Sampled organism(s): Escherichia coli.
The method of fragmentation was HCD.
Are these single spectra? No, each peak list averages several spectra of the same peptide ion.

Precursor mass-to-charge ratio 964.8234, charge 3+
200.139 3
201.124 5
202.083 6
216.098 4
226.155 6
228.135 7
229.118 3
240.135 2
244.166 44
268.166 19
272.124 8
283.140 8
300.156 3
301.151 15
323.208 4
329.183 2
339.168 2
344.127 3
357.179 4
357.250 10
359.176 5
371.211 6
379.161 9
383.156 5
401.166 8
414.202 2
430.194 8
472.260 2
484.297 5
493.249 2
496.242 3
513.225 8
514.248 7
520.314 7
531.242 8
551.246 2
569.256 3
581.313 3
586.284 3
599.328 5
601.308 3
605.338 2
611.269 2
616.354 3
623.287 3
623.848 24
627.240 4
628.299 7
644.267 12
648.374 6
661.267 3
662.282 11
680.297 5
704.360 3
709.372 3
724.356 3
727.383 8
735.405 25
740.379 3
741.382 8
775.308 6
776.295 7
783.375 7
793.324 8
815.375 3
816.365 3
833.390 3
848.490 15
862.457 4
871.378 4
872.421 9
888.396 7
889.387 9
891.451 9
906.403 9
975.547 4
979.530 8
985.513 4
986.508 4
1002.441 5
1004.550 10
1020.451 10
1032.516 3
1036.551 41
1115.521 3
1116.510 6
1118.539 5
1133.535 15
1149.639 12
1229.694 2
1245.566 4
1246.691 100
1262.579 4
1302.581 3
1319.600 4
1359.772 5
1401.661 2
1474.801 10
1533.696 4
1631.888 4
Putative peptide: NSVETMMVNLEGVEIPLGMISQYLPK
Confidence: near certain
Theoretical neutral mass: 2891.4483 Da
Matched intensity: 60%
Annotated peaks:
1246.69: y11
244.17: y2
1036.55: y9
735.41: y6
623.85: y11^2+
268.17: internal PLG
848.49: y7
301.15: b3
1149.64: y10
644.27: b6-18
662.28: b6
357.25: y3
379.16: internal SQY
793.32: b7
979.53: y8
283.14: b3-18
531.24: b5
430.19: b4
228.14: internal NL
520.31: y4
776.30: b7-17
202.08: b2
226.16: y2-18
775.31: b7-18
648.37: y5
201.12: internal IS
599.33: internal PLGMIS
1359.77: y12
1533.70: b14
357.18: internal NLE
216.10: internal SQ
300.16: internal LEG
200.14: internal NL-28
229.12: internal VE
414.20: internal NLEG
329.18: internal ISQ
339.17: internal NLE-18